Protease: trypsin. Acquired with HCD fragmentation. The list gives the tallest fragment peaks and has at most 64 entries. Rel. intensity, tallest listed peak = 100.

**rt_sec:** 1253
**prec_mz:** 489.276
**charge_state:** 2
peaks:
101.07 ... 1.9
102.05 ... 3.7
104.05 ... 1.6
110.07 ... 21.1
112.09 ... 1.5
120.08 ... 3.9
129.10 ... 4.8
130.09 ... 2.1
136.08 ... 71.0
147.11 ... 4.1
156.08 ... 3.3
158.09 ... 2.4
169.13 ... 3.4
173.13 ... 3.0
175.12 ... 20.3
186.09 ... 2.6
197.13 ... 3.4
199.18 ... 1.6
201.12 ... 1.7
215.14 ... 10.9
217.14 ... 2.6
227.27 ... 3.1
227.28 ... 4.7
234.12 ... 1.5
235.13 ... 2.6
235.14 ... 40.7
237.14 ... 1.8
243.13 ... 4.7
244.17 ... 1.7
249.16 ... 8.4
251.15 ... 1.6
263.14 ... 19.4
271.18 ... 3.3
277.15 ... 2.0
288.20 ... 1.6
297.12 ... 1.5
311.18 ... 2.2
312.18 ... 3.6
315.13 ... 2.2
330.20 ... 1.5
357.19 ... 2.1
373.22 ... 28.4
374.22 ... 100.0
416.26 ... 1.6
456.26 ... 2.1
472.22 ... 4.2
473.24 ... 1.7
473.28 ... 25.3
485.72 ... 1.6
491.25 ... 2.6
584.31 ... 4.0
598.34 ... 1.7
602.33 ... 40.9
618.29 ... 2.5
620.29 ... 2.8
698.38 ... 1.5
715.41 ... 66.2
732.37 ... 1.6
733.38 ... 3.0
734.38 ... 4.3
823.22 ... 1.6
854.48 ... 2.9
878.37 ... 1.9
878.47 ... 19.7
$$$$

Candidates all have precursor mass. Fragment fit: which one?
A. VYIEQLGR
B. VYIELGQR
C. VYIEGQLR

Choice C, VYIEGQLR. Matched b and y ions by option: 6 for A, 6 for B and 8 for C.

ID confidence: confident, 99%
Labelled peaks: 175.12 y1, 288.20 y2, 416.26 y3, 473.28 y4, 602.33 y5, 715.41 y6, 878.47 y7, 263.14 b2, 158.09 y1-NH3, 271.18 y2-NH3, 456.26 y4-NH3, 584.31 y5-H2O, 698.38 y6-NH3, 235.14 a2, 186.09 internal-GQ, 215.14 internal-IE-CO, 243.13 internal-IE, 249.16 internal-YI-CO, 277.15 internal-YI, 297.12 internal-EGQ-H2O, 315.13 internal-EGQ, 101.07 Imm-Q, 102.05 Imm-E, 112.09 Imm-R-NH3, 136.08 Imm-Y